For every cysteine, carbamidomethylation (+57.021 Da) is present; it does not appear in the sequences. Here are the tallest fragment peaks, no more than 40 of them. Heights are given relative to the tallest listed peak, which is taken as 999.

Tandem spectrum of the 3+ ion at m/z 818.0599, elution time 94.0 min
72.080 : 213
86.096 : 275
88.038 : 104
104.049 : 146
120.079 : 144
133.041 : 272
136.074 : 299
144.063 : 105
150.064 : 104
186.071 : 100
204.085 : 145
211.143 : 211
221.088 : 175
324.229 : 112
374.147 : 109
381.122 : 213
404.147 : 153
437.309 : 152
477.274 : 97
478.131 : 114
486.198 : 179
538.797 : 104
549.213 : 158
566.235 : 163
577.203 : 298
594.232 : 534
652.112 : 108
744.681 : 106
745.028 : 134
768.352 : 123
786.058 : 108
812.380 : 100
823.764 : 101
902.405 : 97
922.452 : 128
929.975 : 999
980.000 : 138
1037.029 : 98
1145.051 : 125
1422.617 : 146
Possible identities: {"YGCNVPLLLMNSFNTHDDTLK": "high"}
Modified residues: only the fixed ones | Mass error: +0.7 ppm | Share of listed intensity explained: 70% | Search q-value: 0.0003 | From protein: UTP--glucose-1-phosphate uridylyltransferase (L484_007784, W9S3E1) | Order taken from the database: N4-V5, P6-L8, M10-K21
Marked peaks:
ion	m/z
V immonium	72.08
L/I immonium	86.10
D immonium	88.04
F immonium	120.08
C(cam) immonium	133.04
Y immonium	136.07
internal-PL	211.14
b2	221.09
internal-PLL	324.23
internal-CNV	374.15
b3	381.12
internal-PLLL	437.31
b4-NH3	478.13
a5	566.24
b5-NH3	577.20
b5	594.23
y13²⁺	768.35
prec-NH3³⁺	812.38
b16-H2O²⁺	922.45
y16²⁺	929.98
y20²⁺	1145.05
y12	1422.62

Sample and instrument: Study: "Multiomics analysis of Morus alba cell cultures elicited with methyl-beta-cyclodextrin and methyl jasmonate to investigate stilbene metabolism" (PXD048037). The sample material stems from Morus alba. Conditions of this sample: material: suspension culture cells; extract: total protein, phenol extraction, tryptic digest. Digestion protease: trypsin. Instrument and fragmentation method: 6550 iFunnel Q-TOF LC/MS, CID.